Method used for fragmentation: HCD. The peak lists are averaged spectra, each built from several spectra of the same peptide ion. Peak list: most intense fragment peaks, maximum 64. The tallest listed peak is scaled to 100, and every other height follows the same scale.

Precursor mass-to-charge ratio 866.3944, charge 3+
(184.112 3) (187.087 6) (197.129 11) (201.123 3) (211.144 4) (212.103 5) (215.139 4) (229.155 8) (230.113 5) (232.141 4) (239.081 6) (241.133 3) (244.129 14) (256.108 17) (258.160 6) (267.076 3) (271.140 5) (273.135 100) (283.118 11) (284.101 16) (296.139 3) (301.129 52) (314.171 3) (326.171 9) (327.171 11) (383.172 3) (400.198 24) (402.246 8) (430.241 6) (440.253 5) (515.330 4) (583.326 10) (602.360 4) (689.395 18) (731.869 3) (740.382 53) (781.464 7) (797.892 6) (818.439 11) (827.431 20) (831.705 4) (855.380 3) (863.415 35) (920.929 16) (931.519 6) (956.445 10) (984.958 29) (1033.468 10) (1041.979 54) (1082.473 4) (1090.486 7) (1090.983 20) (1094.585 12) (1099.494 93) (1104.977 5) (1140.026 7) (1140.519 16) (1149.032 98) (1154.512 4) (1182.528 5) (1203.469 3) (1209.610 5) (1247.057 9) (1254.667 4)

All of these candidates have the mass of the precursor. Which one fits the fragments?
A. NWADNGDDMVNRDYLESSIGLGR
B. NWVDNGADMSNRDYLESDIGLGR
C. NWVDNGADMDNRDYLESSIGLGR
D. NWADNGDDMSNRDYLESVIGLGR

C

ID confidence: very high
Explained peaks: 273.135 a2, 1149.032 y21²⁺, 1099.494 y20²⁺, 1041.979 y19²⁺, 740.382 y13²⁺, 301.129 b2, 863.415 y15²⁺, 984.958 y18²⁺, 400.198 b3, 1090.983 y20-NH3²⁺, 689.395 y7, 1140.519 y21-NH3²⁺, 920.929 y16²⁺, 284.101 b2-NH3, 1094.585 y10, 818.439 y8, 283.118 b2-H2O, 956.445 y17²⁺, 1033.468 y19-NH3²⁺, 402.246 y4, 1090.486 y20-H2O²⁺, 1140.026 y21-H2O²⁺, 931.519 y9, 797.892 y14²⁺, 1209.610 y11, 602.360 y6, 515.330 y5, 232.141 y2, 383.172 b3-NH3, 731.869 y13-NH3²⁺, 201.123 int. SI